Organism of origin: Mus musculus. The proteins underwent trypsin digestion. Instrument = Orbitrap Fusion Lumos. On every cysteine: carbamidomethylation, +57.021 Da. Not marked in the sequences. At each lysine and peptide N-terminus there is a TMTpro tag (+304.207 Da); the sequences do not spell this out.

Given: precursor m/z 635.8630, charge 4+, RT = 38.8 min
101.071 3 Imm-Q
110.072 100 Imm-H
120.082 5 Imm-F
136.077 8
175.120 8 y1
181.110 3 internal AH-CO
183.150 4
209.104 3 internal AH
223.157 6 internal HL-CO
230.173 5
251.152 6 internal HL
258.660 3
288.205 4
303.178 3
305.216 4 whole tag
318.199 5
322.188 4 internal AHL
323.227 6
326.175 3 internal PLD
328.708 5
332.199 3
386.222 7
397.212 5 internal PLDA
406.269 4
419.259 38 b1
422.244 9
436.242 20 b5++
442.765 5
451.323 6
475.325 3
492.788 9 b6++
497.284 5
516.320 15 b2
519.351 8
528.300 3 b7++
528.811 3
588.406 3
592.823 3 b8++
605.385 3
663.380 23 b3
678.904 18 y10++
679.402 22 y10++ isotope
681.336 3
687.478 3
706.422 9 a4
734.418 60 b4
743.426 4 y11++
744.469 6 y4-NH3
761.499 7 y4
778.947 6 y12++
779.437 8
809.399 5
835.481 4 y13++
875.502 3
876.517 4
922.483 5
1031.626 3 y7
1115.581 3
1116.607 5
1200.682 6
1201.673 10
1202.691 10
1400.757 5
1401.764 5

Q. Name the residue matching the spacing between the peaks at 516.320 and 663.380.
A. Between the peaks lies a gap of 147.060, matching phenylalanine (F), for which the residue mass is 147.068.

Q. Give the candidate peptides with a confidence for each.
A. NPFAHLAEPLDAAQPGKR
Match confidence: confident

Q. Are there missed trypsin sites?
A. Uncut after K17; total 1.

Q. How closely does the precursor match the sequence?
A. The calculated m/z is 635.8612, so the error is +2.9 ppm.

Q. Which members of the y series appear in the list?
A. y1, y4, y7, y10, y11, y12 and y13.

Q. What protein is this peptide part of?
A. Cytoplasmic aconitate hydratase (Aco1, P28271), residues 3 to 20.